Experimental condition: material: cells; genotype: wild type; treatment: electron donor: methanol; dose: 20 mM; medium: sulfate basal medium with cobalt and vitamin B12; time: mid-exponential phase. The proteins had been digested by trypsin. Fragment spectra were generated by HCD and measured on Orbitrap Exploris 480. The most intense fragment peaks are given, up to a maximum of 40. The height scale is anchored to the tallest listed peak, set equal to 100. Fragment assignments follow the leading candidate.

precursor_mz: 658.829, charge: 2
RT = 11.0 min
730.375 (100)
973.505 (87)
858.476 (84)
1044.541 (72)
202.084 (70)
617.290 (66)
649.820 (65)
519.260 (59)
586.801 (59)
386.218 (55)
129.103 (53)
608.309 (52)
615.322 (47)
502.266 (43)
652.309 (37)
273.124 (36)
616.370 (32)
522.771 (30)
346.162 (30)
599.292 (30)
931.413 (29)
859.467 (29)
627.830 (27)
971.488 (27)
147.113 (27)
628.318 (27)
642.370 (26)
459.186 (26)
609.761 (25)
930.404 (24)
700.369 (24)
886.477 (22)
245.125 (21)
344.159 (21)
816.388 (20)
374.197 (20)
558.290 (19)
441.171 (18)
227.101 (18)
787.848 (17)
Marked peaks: 730.375 y6 | 973.505 y8 | 858.476 y7 | 1044.541 y9 | 202.084 b3 | 617.290 y5 | 649.820 precursor-H2O^2 | 586.801 y11^2 | 615.322 y12^2 | 502.266 y4 | 273.124 b4 | 522.771 y9^2 | 346.162 y3 | 599.292 b12^2 | 971.488 b10 | 459.186 b6 | 700.369 b8 | 245.125 a4 | 344.159 b5 | 558.290 y10^2 | 441.171 b6-H2O
Plausible peptides: {"SGGAADKIDRPET": "99%"}
Modifications: none | Chemical formula: C53H89N17O22 | Calculated mass: 1315.6368 Da | Backbone bonds with an ion: 11 of 12 | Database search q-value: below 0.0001 | From protein: Transcriptional regulator (C3Y92_05955, A0A4P6HZH7) | Residues: 53-65